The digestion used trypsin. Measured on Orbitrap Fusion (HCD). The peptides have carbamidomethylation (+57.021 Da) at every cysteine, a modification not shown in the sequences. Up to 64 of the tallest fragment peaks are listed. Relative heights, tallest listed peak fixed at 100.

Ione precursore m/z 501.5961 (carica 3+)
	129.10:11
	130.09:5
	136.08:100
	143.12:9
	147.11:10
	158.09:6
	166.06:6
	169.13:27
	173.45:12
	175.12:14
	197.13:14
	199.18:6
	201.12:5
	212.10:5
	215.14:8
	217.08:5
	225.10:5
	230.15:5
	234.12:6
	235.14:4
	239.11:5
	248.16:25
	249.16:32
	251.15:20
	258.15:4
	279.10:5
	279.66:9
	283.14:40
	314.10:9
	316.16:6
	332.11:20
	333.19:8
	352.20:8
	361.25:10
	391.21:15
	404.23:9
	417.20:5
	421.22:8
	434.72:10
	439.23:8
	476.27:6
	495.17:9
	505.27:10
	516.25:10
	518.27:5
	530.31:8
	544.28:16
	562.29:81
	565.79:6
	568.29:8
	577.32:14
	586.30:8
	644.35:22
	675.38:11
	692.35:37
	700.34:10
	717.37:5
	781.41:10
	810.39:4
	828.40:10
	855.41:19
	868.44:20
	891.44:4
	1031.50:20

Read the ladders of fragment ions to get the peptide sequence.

With m/z 501.5961 and charge 3+, the precursor has a neutral mass of 1501.766 Da.

In the y series, reading runs from the C-terminus and begins at water plus a proton (19.018):
y1 175.12: +156.10 = R
y3 333.19: +158.07 = a gap, perhaps A + S, or G + T
y4 404.23: +71.04 = A
y5 505.27: +101.04 = T
y6 562.29: +57.02 = G
y7 675.38: +113.09 = L/I
Subtract the last y ion from the whole peptide (MH+): 827.39 = an unread stretch

b ions in order from the N-terminus, measured from a proton (1.007):
b2 251.15: +250.14 = a gap, perhaps H + L/I
b3 352.20: +101.05 = T
b4 439.23: +87.03 = S
b5 586.30: +147.07 = F
b6 700.34: +114.04 = N
b7 828.40: +128.06 = Q

Reading, N- to C-terminus: (250.14 Da)TSFNQLGTA(158.07 Da)R (unresolved stretches are given as masses). Read L as L or I.

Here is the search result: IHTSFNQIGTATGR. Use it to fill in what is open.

250.14 = IH (calculated 250.143)
158.07 = TG (calculated 158.069)
Calculated mass 1501.764 Da; observed 1501.766 Da.

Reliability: 99%
Assigned peaks:
ion	m/z
y1-NH3	158.09
y1	175.12
b2	251.15
y3-NH3	316.16
y3	333.19
b3	352.20
y4	404.23
b4-H2O	421.22
b4	439.23
y5	505.27
y6-H2O	544.28
y6	562.29
b5-H2O	568.29
b5	586.30
y7	675.38
b6	700.34
b7-H2O	810.39
b7	828.40
Probable co-eluting peptide: YLPVYSHNQNIR (3+, m/z 501.93): y4 530.31, y5 644.35, y6 781.41, y7 868.44, y8 1031.50